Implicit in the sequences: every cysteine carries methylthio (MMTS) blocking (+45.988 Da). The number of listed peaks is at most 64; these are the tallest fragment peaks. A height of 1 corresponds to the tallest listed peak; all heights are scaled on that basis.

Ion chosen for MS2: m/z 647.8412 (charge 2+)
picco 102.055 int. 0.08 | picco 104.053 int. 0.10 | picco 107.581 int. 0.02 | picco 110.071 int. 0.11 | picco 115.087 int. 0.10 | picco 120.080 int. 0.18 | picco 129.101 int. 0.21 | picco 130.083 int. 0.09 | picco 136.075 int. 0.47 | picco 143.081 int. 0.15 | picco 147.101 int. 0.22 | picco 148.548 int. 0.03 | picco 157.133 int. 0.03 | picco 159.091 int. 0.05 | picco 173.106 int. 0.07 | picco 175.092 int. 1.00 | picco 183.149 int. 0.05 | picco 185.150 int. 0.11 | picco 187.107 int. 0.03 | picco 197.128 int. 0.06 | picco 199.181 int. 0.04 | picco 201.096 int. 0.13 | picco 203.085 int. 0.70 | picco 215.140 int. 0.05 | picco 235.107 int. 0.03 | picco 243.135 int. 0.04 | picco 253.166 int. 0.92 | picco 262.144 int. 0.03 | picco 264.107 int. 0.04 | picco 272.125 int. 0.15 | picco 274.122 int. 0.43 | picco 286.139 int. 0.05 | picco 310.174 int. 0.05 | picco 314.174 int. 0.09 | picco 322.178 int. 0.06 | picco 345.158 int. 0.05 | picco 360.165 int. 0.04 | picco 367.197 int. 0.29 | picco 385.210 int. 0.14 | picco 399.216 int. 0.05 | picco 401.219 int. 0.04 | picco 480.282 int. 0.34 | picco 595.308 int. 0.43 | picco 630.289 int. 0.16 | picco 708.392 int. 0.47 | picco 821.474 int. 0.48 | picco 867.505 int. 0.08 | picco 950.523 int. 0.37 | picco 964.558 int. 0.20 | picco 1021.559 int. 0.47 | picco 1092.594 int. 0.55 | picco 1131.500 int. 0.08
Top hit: AMAAELIDLGYK
Reliability: 0.99
Calculated mass: 1293.6639 Da; Explained intensity: 70%; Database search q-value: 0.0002; Observed mass: 1293.668 Da
Matched peaks:
175.092 a2
203.085 b2
1092.594 y10
821.474 y7
708.392 y6
1021.559 y9
136.075 Imm-Y
274.122 b3
595.308 y5
950.523 y8
480.282 y4
367.197 y3
129.101 y1-H2O
272.125 internal AAE
143.081 internal AA
385.210 internal AAEL
115.087 internal AA-CO
104.053 Imm-M
102.055 Imm-E
310.174 y2
286.139 internal DLG
345.158 b4
215.140 internal EL-CO
243.135 internal EL

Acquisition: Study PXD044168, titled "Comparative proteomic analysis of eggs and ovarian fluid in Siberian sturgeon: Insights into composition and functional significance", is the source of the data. Sample from Acipenser baerii. Digestion of the proteins employed trypsin. The data come from Orbitrap Exploris 480.